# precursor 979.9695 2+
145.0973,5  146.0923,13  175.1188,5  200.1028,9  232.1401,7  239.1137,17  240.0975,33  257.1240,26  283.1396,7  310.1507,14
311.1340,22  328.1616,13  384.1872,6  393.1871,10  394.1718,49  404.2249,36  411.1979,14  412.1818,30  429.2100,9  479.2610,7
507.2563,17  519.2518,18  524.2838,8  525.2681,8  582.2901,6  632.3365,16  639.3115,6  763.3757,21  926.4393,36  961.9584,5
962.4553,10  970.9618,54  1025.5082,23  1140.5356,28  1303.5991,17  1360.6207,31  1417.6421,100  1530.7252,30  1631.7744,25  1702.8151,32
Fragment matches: {"175.1188": "y1", "200.1028": "int(QA)", "232.1401": "y2", "239.1137": "b2-H2O", "240.0975": "b2-NH3", "257.1240": "b2", "310.1507": "b3-H2O", "311.1340": "b3-NH3", "328.1616": "b3", "404.2249": "y4", "411.1979": "b4-H2O", "412.1818": "b4-NH3", "429.2100": "b4", "519.2518": "y5", "524.2838": "b5-H2O", "525.2681": "b5-NH3", "582.2901": "b6-NH3", "632.3365": "y6", "639.3115": "b7-NH3", "763.3757": "y7", "926.4393": "y8", "970.9618": "parent-H2O++", "1025.5082": "y9", "1140.5356": "y10", "1303.5991": "y11", "1360.6207": "y12", "1417.6421": "y13", "1530.7252": "y14", "1631.7744": "y15", "1702.8151": "y16"}
Best hit: QQATLGGYDVYMLDTAGR
Assignment confidence: very strong
Other candidates: n/a
Mods: none; Calculated monoisotopic mass: 1957.9204 Da; Intensity explained: 84%; Backbone bonds with an ion: 15 of 17; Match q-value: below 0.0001; Protein match: Signal recognition particle protein (ffh, A1B8V0); Location: 178-195; Protein's organism: Paracoccus denitrificans; Order taken from the database: T15-A16

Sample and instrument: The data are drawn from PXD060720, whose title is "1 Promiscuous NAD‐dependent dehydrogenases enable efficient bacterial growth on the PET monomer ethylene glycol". The sample is from Paracoccus denitrificans SD1. Digestion was done with trypsin. Acquisition details: instrument Orbitrap Exploris 480, fragmentation HCD.